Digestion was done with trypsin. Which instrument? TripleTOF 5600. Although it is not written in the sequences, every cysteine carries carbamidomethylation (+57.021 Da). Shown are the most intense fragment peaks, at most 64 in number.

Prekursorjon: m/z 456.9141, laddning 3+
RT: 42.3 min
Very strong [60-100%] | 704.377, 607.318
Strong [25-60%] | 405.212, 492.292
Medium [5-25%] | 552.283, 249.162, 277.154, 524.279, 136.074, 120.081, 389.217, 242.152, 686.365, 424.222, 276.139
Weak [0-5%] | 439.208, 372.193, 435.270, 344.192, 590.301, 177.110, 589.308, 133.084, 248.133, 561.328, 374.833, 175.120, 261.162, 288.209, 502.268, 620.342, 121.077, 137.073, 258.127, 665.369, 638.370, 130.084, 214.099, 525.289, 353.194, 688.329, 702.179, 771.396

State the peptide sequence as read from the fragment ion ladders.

Precursor neutral mass is 1367.720 Da (m/z 456.9141, charge state 3+).

The y-ion series, read from the C-terminus, with a start of 19.018 (water plus a proton):
y1 175.120: +156.102 = R
y2 288.209: +113.089 = L/I
y3 435.270: +147.061 = F
y4 492.292: +57.022 = G
y5 607.318: +115.026 = D
y6 704.377: +97.059 = P
Final y -> MH+: 664.35 = an unresolved gap

b ions, from the N-terminus, starting at a proton (1.007):
b2 277.154: +276.147 = possibly L/I + Y
b3 405.212: +128.058 = Q
b4 552.283: +147.071 = F
b5 665.369: +113.086 = L/I

From these steps alone: <276.147>QFLPDGFLR. L stands for leucine or isoleucine, which have the same mass.

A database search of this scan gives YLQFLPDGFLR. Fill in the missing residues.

YL weighs 276.147, for the gap of 276.147.
Its calculated mass is 1367.724 Da, and the precursor gives 1367.720.

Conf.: confident, 99%
What each peak is: 704.377: y6, 607.318: y5, 405.212: b3, 492.292: y4, 552.283: b4, 249.162: a2, 277.154: b2, 136.074: immonium Y, 120.081: immonium F, 389.217: LQF internal, 242.152: LQ internal, 686.365: y6-H2O, 435.270: y3, 590.301: y5-NH3, 589.308: y5-H2O, 175.120: y1, 261.162: FL internal, 288.209: y2, 665.369: b5